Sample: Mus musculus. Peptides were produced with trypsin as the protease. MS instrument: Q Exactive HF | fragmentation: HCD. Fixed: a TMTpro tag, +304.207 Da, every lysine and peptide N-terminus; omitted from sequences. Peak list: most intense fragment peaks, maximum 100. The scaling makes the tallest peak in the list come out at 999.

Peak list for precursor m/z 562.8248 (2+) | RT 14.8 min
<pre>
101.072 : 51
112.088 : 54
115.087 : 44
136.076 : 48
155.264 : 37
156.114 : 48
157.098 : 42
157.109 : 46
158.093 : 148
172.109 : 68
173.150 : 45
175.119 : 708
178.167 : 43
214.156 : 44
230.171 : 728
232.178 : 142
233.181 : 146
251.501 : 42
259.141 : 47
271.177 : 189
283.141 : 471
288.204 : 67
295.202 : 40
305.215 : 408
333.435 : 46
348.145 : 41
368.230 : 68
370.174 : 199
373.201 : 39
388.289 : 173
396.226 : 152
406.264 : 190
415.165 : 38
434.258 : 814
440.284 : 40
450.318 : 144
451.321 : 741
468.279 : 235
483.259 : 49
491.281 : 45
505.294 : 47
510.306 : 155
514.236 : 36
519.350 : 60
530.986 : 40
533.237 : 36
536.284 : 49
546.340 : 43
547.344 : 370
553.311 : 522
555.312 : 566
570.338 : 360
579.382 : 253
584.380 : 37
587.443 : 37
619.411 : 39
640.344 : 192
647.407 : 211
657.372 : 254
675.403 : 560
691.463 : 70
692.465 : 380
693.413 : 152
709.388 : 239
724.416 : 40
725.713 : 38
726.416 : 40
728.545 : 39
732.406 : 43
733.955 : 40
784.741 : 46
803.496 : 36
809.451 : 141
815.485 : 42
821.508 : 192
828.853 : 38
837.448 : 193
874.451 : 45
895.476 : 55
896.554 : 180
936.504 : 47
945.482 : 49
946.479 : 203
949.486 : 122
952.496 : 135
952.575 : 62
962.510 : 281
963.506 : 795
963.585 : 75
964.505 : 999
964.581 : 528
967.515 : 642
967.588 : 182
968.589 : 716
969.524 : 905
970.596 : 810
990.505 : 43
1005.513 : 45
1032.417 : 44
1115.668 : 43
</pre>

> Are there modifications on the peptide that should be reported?
No reportable modification.

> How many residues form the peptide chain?
A total of 7 residues.

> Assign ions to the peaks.
175.119 (y1); 288.204 (y2); 570.338 (y5); 657.372 (y6); 468.279 (b1); 555.312 (b2); 709.388 (b4); 837.448 (b5); 157.109 (y1-18); 158.093 (y1-17); 271.177 (y2-17); 553.311 (y5-17); 640.344 (y6-17); 440.284 (a1); 809.451 (a5); 101.072 (immonium Q); 112.088 (immonium R-17); 136.076 (immonium Y); 305.215 (cleaved tag)

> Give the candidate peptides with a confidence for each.
- YSPGQLR, 95%

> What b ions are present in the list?
b1, b2, b4 and b5.

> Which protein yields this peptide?
Matrix-remodeling-associated protein 7 (Mxra7, Q9CZH7), residues 117 to 123.

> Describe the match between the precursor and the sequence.
From the calculated m/z, 562.8228, an error of +3.6 ppm follows.